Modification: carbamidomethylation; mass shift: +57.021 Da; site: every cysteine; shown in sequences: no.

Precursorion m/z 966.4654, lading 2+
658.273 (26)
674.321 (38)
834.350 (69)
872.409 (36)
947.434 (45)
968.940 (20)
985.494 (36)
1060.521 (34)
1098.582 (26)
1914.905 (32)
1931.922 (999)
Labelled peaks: 658.273 = b7, 674.321 = y8, 834.350 = y9, 872.409 = b8, 947.434 = y10, 985.494 = b9, 1060.521 = y11, 1098.582 = b10, 1931.922 = precursor
Top candidate: SGQQEGAK(+86.04)LLCGGGAAADR [weak]
Measured neutral mass: 1930.916 Da

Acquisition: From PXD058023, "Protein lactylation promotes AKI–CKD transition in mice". Source organism: Mus musculus. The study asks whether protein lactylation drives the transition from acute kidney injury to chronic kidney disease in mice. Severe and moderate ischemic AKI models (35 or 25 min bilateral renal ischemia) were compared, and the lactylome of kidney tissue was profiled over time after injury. Proteins were subjected to digestion with trypsin. Measured on timsTOF Pro. Where isotope peaks gave a fragment's charge, it was converted to its singly charged m/z.